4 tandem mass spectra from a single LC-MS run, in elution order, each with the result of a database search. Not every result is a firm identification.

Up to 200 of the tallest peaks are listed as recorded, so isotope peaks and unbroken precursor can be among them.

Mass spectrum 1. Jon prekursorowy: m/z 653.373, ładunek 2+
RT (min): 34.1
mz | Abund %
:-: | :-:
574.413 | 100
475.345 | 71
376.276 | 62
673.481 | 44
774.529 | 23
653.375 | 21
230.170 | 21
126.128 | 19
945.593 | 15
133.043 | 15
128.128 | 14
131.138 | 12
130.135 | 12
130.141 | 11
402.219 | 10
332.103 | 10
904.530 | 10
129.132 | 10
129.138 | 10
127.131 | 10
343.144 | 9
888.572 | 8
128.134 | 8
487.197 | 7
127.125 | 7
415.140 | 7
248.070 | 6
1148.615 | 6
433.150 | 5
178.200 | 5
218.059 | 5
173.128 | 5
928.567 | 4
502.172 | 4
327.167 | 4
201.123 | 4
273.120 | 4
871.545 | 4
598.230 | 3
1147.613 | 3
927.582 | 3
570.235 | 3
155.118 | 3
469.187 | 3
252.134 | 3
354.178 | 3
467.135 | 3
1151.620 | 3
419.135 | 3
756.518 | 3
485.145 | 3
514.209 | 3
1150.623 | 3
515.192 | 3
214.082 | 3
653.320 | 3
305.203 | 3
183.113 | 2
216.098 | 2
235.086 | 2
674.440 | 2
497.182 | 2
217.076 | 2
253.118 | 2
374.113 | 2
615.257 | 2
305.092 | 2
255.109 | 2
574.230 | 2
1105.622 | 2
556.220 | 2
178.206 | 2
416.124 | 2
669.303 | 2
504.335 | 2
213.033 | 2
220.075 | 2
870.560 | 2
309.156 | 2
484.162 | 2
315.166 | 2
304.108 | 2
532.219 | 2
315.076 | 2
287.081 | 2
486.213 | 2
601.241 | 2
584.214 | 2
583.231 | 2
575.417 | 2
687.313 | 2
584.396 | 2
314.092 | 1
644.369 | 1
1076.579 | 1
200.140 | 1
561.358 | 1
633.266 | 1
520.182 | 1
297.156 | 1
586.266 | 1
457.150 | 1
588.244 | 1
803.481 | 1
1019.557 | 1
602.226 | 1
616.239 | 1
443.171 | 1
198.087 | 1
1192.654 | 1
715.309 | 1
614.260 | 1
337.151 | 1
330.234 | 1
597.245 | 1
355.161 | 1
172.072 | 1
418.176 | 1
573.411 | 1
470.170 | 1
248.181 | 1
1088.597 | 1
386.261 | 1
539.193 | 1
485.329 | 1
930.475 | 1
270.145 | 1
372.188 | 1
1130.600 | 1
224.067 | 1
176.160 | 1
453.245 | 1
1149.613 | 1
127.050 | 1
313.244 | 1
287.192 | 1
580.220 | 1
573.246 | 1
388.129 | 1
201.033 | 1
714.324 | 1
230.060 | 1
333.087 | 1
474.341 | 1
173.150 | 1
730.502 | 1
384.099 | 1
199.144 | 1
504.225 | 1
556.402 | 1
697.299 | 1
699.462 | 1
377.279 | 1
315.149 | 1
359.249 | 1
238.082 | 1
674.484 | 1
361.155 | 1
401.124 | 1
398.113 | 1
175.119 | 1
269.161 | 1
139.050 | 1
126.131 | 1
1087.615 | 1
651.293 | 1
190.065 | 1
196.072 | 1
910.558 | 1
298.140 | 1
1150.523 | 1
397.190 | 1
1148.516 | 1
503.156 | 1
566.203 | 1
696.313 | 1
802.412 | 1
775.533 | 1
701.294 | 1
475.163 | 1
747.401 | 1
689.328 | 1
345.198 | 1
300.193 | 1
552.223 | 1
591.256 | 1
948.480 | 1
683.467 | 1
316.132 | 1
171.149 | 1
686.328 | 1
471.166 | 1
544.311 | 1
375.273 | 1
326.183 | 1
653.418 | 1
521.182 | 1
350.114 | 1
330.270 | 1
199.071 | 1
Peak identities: {"376.276": "y1", "653.375": "p++", "230.170": "whole tag", "126.128": "reporter ion", "128.128": "reporter ion", "131.138": "reporter ion", "130.135": "reporter ion", "130.141": "reporter ion", "402.219": "b2", "904.530": "y6", "129.132": "reporter ion", "129.138": "reporter ion", "127.131": "reporter ion", "128.134": "reporter ion", "127.125": "reporter ion", "674.440": "y4", "504.335": "y2", "644.369": "p-H2O++", "803.481": "y5", "1019.557": "y7", "930.475": "b7", "287.192": "b1", "377.279": "y1 isotope", "359.249": "y1-NH3", "126.131": "reporter ion", "802.412": "b6", "689.328": "b5"}
Putative peptide: [TMT6plex]-GN[Deamidated]TEGLQK[TMT6plex]
Probability: 70%
Also possible: none close

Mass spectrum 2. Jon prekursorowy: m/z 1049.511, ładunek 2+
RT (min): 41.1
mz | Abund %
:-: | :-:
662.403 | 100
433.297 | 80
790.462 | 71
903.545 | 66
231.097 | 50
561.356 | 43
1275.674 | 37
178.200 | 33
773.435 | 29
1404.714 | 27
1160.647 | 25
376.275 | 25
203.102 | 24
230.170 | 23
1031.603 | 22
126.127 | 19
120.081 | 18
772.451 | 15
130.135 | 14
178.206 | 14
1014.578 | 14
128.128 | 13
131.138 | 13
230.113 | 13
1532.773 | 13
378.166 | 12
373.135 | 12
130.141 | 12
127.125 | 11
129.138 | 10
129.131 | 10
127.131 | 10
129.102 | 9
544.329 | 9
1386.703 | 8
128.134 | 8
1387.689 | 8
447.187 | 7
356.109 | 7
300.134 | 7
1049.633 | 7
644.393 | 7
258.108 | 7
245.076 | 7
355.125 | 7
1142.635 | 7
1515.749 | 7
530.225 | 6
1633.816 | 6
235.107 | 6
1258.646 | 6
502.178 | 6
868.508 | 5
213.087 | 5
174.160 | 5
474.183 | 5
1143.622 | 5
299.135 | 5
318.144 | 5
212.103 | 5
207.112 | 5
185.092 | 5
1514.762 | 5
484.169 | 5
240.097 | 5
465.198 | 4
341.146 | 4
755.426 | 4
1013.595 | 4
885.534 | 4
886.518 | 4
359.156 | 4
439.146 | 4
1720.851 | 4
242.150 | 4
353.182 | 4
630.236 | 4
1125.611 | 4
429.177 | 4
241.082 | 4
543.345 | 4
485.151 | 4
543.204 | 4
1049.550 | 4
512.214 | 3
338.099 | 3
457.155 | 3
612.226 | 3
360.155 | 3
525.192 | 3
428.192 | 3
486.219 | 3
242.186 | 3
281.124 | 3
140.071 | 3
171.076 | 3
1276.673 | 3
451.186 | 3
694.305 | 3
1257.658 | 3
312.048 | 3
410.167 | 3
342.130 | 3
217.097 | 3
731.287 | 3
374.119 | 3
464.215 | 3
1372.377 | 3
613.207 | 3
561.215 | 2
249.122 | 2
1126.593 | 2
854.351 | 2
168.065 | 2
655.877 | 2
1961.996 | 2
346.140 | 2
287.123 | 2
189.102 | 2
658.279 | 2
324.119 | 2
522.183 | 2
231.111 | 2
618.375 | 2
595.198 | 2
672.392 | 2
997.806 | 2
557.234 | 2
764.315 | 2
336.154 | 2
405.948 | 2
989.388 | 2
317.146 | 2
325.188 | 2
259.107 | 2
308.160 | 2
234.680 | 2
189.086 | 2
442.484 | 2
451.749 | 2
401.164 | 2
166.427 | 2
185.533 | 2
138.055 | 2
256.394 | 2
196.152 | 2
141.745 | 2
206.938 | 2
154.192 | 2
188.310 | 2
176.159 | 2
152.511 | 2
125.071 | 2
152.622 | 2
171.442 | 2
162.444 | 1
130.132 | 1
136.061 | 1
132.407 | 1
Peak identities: {"662.403": "y4", "433.297": "y2", "790.462": "y5", "903.545": "y6", "231.097": "b2", "561.356": "y3", "1275.674": "y9", "773.435": "y5-NH3", "1404.714": "y10", "1160.647": "y8", "376.275": "y1", "203.102": "a2", "230.170": "whole tag", "1031.603": "y7", "126.127": "reporter ion", "120.081": "F immonium", "772.451": "y5-H2O", "130.135": "reporter ion", "1014.578": "y7-NH3", "128.128": "reporter ion", "131.138": "reporter ion", "230.113": "TQ internal", "1532.773": "y11", "378.166": "b3", "373.135": "QED internal", "130.141": "reporter ion", "127.125": "reporter ion", "129.138": "reporter ion", "129.131": "reporter ion", "127.131": "reporter ion", "544.329": "y3-NH3", "1386.703": "y10-H2O", "128.134": "reporter ion", "1387.689": "y10-NH3", "447.187": "b4-H2O", "356.109": "EDE-H2O internal", "644.393": "y4-H2O", "258.108": "QE internal", "245.076": "ED internal", "355.125": "QED-H2O internal", "1142.635": "y8-H2O", "1515.749": "y11-NH3", "1633.816": "y12", "235.107": "FS internal", "1258.646": "y9-NH3", "502.178": "QEDE internal", "213.087": "b2-H2O", "474.183": "TQED internal", "1143.622": "y8-NH3", "299.135": "STQ-H2O internal", "318.144": "FST-H2O internal", "212.103": "TQ-H2O internal", "207.112": "FS-CO internal", "1514.762": "y11-H2O", "240.097": "QE-H2O internal", "465.198": "b4", "341.146": "TQE-H2O internal", "1013.595": "y7-H2O", "885.534": "y6-H2O", "886.518": "y6-NH3", "359.156": "TQE internal", "1720.851": "y13", "242.150": "QL internal", "543.345": "y3-H2O", "486.219": "DEQL internal", "171.076": "ST-H2O internal", "1276.673": "y9 isotope", "694.305": "b6", "1257.658": "y9-H2O", "217.097": "FS-H2O internal", "374.119": "EDE internal", "464.215": "FSTQ internal", "336.154": "FST internal", "317.146": "STQ internal", "189.086": "ST internal", "130.132": "reporter ion"}
Putative peptide: TEFSTQEDEQLQTQGK[TMT6plex]
Probability: 99%
Also possible: none close

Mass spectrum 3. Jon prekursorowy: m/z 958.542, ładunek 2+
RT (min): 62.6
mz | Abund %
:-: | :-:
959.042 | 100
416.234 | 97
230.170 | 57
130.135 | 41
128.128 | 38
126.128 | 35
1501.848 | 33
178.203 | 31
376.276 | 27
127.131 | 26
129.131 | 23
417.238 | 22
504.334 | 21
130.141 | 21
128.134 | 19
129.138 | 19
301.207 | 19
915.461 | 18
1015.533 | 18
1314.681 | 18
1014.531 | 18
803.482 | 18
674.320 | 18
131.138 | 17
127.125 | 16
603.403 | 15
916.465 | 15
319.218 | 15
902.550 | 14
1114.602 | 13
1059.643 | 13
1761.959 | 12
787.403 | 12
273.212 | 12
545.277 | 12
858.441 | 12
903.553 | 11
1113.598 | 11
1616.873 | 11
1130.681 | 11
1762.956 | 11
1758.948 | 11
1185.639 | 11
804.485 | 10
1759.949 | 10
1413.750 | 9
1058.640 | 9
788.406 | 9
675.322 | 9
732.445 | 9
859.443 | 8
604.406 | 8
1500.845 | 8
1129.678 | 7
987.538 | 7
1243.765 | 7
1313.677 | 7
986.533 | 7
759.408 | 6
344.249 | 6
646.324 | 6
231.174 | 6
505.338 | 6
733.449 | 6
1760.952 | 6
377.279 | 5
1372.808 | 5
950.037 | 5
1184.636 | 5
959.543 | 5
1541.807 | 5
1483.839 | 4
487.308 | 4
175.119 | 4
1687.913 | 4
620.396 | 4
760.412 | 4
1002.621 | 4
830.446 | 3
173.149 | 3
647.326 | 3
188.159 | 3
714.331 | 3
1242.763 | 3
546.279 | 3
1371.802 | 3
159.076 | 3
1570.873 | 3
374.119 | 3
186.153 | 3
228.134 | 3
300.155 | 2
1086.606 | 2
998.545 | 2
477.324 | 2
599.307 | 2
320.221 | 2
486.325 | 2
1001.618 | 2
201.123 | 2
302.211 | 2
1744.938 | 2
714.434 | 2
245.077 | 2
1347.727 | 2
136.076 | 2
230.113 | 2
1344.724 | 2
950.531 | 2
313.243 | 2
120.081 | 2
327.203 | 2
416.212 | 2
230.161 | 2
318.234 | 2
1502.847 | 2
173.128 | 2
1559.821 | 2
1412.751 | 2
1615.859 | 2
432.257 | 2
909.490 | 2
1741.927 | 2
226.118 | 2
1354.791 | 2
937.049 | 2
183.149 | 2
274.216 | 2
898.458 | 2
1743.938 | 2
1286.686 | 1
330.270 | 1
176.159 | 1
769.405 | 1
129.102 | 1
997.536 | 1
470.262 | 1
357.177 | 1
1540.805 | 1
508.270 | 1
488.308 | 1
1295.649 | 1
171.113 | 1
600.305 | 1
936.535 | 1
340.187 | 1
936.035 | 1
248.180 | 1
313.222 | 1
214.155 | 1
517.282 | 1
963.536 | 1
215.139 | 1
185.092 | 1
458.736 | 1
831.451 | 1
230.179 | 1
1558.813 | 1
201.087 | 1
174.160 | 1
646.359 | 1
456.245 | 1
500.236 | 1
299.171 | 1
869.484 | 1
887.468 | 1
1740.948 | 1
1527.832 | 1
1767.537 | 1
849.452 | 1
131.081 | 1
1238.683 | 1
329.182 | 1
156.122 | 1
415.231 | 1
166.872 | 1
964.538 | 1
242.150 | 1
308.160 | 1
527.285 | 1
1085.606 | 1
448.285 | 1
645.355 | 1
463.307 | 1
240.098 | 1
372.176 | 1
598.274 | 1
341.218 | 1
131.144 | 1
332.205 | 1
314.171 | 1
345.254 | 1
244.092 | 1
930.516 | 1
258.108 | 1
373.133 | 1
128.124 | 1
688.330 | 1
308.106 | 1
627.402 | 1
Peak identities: {"416.234": "b2", "230.170": "whole tag", "130.135": "reporter ion", "128.128": "reporter ion", "126.128": "reporter ion", "376.276": "y1", "127.131": "reporter ion", "129.131": "reporter ion", "417.238": "b2 isotope", "504.334": "y2", "130.141": "reporter ion", "128.134": "reporter ion", "129.138": "reporter ion", "301.207": "b1", "915.461": "b7", "1015.533": "b8 isotope", "1014.531": "b8", "803.482": "y5", "674.320": "b4", "131.138": "reporter ion", "127.125": "reporter ion", "603.403": "y3", "916.465": "b7 isotope", "902.550": "y6", "1114.602": "b9 isotope", "787.403": "b5", "273.212": "a1", "545.277": "b3", "858.441": "b6", "903.553": "y6 isotope", "1113.598": "b9", "804.485": "y5 isotope", "1058.640": "y8", "788.406": "b5 isotope", "675.322": "b4 isotope", "732.445": "y4", "859.443": "b6 isotope", "604.406": "y3 isotope", "1500.845": "y12", "1129.678": "y9", "987.538": "a8 isotope", "1313.677": "b11", "986.533": "a8", "759.408": "a5", "646.324": "a4", "231.174": "whole tag isotope", "505.338": "y2 isotope", "733.449": "y4 isotope", "377.279": "y1 isotope", "1184.636": "b10", "487.308": "y2-NH3", "760.412": "a5 isotope", "830.446": "a6", "647.326": "a4 isotope", "1242.763": "y10", "546.279": "b3 isotope", "1371.802": "y11", "374.119": "N[Deamidated]EE internal", "228.134": "VQ internal", "300.155": "VAE internal", "486.325": "y2-H2O", "1001.618": "y7", "302.211": "b1 isotope", "714.434": "y4-H2O", "245.077": "N[Deamidated]E internal", "327.203": "AGVV internal", "1412.751": "b12", "274.216": "a1 isotope", "357.177": "EVQ internal", "1540.805": "b13", "488.308": "y2-NH3 isotope", "171.113": "VA internal", "517.282": "a3", "831.451": "a6 isotope", "201.087": "AE internal", "887.468": "a7", "242.150": "LAG internal", "1085.606": "a9", "372.176": "EEL internal", "341.218": "LAGV internal", "131.144": "reporter ion", "314.171": "ELA internal", "128.124": "reporter ion"}
Putative peptide: [TMT6plex]-AN[Deamidated]EELAGVVAEVQK[TMT6plex]
Probability: 99%
Also possible: none close

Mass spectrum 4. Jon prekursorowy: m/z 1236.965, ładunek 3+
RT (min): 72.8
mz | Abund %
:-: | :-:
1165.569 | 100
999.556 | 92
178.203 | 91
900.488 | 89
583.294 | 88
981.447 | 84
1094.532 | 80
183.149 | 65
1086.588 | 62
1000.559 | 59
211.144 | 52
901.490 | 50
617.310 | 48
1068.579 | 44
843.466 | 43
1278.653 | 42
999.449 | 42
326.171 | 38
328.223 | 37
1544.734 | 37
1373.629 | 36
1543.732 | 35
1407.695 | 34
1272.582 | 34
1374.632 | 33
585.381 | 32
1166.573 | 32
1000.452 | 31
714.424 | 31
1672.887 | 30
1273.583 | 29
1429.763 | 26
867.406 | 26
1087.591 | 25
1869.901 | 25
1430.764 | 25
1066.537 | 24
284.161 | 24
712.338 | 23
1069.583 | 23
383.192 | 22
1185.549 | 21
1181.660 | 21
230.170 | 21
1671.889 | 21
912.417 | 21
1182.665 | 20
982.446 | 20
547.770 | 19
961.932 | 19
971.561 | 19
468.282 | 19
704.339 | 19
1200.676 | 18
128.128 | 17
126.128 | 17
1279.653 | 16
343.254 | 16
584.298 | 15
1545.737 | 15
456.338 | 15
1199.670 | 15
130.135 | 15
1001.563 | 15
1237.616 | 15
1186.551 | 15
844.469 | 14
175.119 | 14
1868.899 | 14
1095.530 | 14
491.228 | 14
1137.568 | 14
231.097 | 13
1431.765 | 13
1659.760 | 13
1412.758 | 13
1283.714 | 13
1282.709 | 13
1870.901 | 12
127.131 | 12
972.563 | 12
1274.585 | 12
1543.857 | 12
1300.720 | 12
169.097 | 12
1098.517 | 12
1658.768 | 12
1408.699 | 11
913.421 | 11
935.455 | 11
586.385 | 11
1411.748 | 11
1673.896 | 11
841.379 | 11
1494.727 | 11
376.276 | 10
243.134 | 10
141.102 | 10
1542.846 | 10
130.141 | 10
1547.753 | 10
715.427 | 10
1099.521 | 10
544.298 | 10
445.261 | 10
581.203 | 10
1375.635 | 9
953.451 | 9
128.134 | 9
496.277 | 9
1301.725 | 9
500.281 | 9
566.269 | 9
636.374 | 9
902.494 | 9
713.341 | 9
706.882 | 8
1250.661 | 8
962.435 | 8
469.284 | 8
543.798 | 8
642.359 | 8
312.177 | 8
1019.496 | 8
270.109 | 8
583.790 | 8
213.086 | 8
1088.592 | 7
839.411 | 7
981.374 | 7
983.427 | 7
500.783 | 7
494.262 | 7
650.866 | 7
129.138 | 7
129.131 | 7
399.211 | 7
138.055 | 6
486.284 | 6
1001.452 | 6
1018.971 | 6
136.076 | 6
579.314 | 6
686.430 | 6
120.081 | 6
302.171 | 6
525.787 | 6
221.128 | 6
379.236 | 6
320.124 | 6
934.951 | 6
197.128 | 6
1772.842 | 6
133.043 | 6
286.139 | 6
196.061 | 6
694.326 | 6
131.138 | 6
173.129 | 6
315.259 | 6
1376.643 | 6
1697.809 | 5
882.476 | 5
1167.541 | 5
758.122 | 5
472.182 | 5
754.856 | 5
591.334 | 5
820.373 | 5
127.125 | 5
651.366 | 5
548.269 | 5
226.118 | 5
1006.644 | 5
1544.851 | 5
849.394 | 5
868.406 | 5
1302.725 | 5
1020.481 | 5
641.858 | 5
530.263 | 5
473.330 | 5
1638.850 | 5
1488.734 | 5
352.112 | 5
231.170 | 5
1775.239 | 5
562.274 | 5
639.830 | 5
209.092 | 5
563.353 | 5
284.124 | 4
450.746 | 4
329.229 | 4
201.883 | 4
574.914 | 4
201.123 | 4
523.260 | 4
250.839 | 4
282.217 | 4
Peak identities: {"999.556": "b7", "900.488": "b6", "583.294": "y5", "981.447": "y9-H2O", "183.149": "PL-CO internal", "1086.588": "b8", "1000.559": "b7 isotope", "211.144": "PL internal", "901.490": "b6 isotope", "1068.579": "b8-H2O", "843.466": "b5", "999.449": "y9", "326.171": "PLD internal", "1544.734": "y15 isotope", "1373.629": "y13", "1543.732": "y15", "1272.582": "y12", "1374.632": "y13 isotope", "585.381": "b3", "1000.452": "y9 isotope", "714.424": "b4", "1672.887": "b13 isotope", "1273.583": "y12 isotope", "1429.763": "b11", "1087.591": "b8 isotope", "1869.901": "y18 isotope", "1430.764": "b11 isotope", "284.161": "SLT-H2O internal", "712.338": "y6", "1069.583": "b8-H2O isotope", "383.192": "PLDG internal", "1185.549": "y11", "1181.660": "b9-H2O", "230.170": "whole tag", "1671.889": "b13", "912.417": "y8", "1182.665": "b9-H2O isotope", "982.446": "y9-H2O isotope", "971.561": "a7", "1200.676": "b9 isotope", "128.128": "reporter ion", "126.128": "reporter ion", "343.254": "b1", "584.298": "y5 isotope", "1545.737": "y15 2nd isotope", "456.338": "b2", "1199.670": "b9", "130.135": "reporter ion", "1001.563": "b7 2nd isotope", "1186.551": "y11 isotope", "844.469": "b5 isotope", "175.119": "y1", "1868.899": "y18", "231.097": "TE internal", "1431.765": "b11 2nd isotope", "1659.760": "y16 isotope", "1412.758": "b11-H2O isotope", "1283.714": "b10-H2O isotope", "1282.709": "b10-H2O", "1870.901": "y18 2nd isotope", "127.131": "reporter ion", "972.563": "a7 isotope", "1274.585": "y12 2nd isotope", "1543.857": "b12 isotope", "1300.720": "b10", "169.097": "PA internal", "1098.517": "y10", "1658.768": "y16", "913.421": "y8 isotope", "935.455": "y18++ isotope", "586.385": "b3 isotope", "1411.748": "b11-H2O", "1673.896": "b13 2nd isotope", "841.379": "y7", "243.134": "LE internal", "141.102": "PA-CO internal", "1542.846": "b12", "130.141": "reporter ion", "715.427": "b4 isotope", "1099.521": "y10 isotope", "1375.635": "y13 2nd isotope", "128.134": "reporter ion", "496.277": "PLDGL internal", "1301.725": "b10 isotope", "566.269": "y5-NH3", "902.494": "b6 2nd isotope", "713.341": "y6 isotope", "312.177": "y2", "213.086": "TE-H2O internal", "1088.592": "b8 2nd isotope", "494.262": "PAPLD internal", "129.138": "reporter ion", "129.131": "reporter ion", "399.211": "y3", "1001.452": "y9 2nd isotope", "686.430": "a4", "302.171": "SLT internal", "379.236": "PAPL internal", "934.951": "y18++", "286.139": "EGV internal", "694.326": "y6-H2O", "131.138": "reporter ion", "173.129": "SL-CO internal", "315.259": "a1", "1376.643": "y13 3rd isotope", "882.476": "b6-H2O", "1167.541": "y11-H2O", "127.125": "reporter ion", "1544.851": "b12 2nd isotope", "1302.725": "b10 2nd isotope", "1488.734": "y29-H2O++", "201.123": "SL internal"}
Putative peptide: [TMT6plex]-LLEEEGVSLTELEPAPLDGLTSSVSAEEPSSHR picked at isotope +1
Probability: 99%
Also possible: none close

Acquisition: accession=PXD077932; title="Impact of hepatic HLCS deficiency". organism=Mus musculus. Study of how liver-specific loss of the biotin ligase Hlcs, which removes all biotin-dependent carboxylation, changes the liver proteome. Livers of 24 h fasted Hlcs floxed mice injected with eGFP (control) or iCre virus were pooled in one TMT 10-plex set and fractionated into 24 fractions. Experimental condition: run type: fraction series; material: liver; genotype: Hlcs floxed; time: 24 h fasted; tmt mix: eGFP-injected control and iCre-injected Hlcs liver knockout; fraction: 17. Cleaved with trypsin. Fragment spectra were generated by HCD and measured on Orbitrap Fusion Lumos.